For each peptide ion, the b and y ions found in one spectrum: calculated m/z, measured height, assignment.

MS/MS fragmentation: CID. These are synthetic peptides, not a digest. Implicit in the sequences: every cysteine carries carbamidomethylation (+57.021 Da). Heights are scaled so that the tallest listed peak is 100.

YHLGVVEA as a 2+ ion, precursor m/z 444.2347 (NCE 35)
m/z 219.098 intensiteit 18.0 y2
m/z 301.130 intensiteit 6.0 b2
m/z 318.166 intensiteit 18.0 y3
m/z 335.190 intensiteit 9.0 b6^2
m/z 362.703 intensiteit 1.0 y7^2
m/z 399.711 intensiteit 100.0 b7^2
m/z 414.214 intensiteit 3.0 b3
m/z 474.256 intensiteit 1.0 y5
m/z 570.303 intensiteit 31.0 b5
m/z 587.340 intensiteit 6.0 y6
m/z 669.372 intensiteit 73.0 b6
m/z 798.414 intensiteit 46.0 b7

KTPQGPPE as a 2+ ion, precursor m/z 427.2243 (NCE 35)
m/z 230.150 intensiteit 44.0 b2
m/z 245.113 intensiteit 25.0 y2
m/z 305.171 intensiteit 3.0 b6^2
m/z 327.203 intensiteit 3.0 b3
m/z 342.166 intensiteit 24.0 y3
m/z 353.698 intensiteit 25.0 b7^2
m/z 399.187 intensiteit 80.0 y4
m/z 455.261 intensiteit 62.0 b4
m/z 512.283 intensiteit 15.0 b5
m/z 527.246 intensiteit 5.0 y5
m/z 609.336 intensiteit 18.0 b6
m/z 624.299 intensiteit 100.0 y6
m/z 725.346 intensiteit 4.0 y7

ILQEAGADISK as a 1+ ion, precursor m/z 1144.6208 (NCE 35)
m/z 347.229 intensiteit 8.0 y3
m/z 355.234 intensiteit 6.0 b3
m/z 462.256 intensiteit 35.0 y4
m/z 484.277 intensiteit 13.0 b4
m/z 533.293 intensiteit 18.0 y5
m/z 555.314 intensiteit 52.0 b5
m/z 590.314 intensiteit 65.0 y6
m/z 612.335 intensiteit 11.0 b6
m/z 661.352 intensiteit 88.0 y7
m/z 683.372 intensiteit 26.0 b7
m/z 790.394 intensiteit 41.0 y8
m/z 798.399 intensiteit 100.0 b8
m/z 911.483 intensiteit 47.0 b9
m/z 918.453 intensiteit 18.0 y9
m/z 998.515 intensiteit 16.0 b10
m/z 1031.537 intensiteit 15.0 y10